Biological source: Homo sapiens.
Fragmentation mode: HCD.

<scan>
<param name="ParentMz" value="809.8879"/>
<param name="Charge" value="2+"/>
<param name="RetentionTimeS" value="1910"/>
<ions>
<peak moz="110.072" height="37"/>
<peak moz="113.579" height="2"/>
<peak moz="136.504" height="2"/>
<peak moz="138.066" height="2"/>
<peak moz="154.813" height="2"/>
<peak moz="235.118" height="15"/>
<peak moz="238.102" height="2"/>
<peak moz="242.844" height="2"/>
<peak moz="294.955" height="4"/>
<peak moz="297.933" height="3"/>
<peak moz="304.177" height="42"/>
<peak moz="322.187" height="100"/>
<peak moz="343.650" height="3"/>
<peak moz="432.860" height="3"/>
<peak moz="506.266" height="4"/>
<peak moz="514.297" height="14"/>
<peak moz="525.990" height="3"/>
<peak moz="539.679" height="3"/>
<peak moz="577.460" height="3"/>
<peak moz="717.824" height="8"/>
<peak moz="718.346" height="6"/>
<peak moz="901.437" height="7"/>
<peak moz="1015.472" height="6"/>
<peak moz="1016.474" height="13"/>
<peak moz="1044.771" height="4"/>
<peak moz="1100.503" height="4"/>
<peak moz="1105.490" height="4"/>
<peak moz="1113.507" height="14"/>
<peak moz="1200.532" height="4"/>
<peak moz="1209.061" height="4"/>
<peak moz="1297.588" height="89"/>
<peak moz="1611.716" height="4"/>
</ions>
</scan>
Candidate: ALHPSPDEEEPIER
Chance of being right: 0.90
Alternative assignments: none
Precursor mass error: -1.4 ppm
Backbone bonds with an ion: 6 of 13
From protein: Dedicator of cytokinesis protein 7 (DOCK7, Q96N67)
Residues: 237-250
Organism: Homo sapiens
Neutral mass: 1617.761 Da
Order not shown by the fragments: A1-L2, P6-D7, P11-R14
Labelled peaks:
* 110.07 = imm. H
* 235.12 = internal-HP
* 304.18 = b3-18
* 322.19 = b3
* 506.27 = b5
* 514.30 = y4
* 717.82 = y12^2
* 718.35 = b7
* 901.44 = y7
* 1105.49 = b10
* 1113.51 = y9
* 1200.53 = y10
* 1297.59 = y11